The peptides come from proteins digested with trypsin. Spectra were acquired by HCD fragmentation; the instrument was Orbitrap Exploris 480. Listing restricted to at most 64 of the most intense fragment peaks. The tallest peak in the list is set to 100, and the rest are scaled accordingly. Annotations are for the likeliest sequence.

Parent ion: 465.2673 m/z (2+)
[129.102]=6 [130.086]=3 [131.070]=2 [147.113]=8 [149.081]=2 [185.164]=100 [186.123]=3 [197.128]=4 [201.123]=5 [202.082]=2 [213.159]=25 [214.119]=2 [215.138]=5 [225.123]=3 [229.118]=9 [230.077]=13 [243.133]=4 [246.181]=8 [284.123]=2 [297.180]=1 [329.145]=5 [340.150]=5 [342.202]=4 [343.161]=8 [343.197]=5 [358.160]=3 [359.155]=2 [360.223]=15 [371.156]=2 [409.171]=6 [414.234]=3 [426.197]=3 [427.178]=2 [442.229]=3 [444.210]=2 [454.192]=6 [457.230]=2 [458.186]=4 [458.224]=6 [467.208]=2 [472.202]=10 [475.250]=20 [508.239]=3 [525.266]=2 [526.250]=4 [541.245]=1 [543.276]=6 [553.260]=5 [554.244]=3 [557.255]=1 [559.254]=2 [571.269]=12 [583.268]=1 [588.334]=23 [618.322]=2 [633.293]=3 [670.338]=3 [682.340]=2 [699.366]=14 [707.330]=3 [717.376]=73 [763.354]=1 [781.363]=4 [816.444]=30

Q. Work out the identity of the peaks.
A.
y1+ +K: 147.113
y2+ +V: 246.181
y3+ +N: 360.223
y4+ +D: 475.250
y5+ +I: 588.334
y6+ +E: 717.376
y7+ +V: 816.444
b2+ +IV: 213.159
b3+ +E: 342.202
y1-H2O+: 129.102
y1-NH3+: 130.086
y3-NH3+: 343.197
y4-NH3+: 458.224
y6-H2O+: 699.366
a2+: 185.164
int NV-CO: 186.123
int VE-CO: 201.123
int DN-CO: 202.082
int NV: 214.119
int EI-CO: 215.138
int EI-H2O: 225.123
int VE: 229.118
int DN: 230.077
int EI: 243.133
int DNV: 329.145
int EID-H2O: 340.150
int IDN: 343.161
int EID: 358.160
int IDNV: 442.229
int VEID: 457.230
int EIDN: 472.202

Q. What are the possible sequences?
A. IVEIDNVK (99%)

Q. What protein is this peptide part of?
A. DUF4005 domain-containing protein (Mp_3g23600, A0AAF6B415), residues 358 to 365 (other genes whose proteins hold it: 1).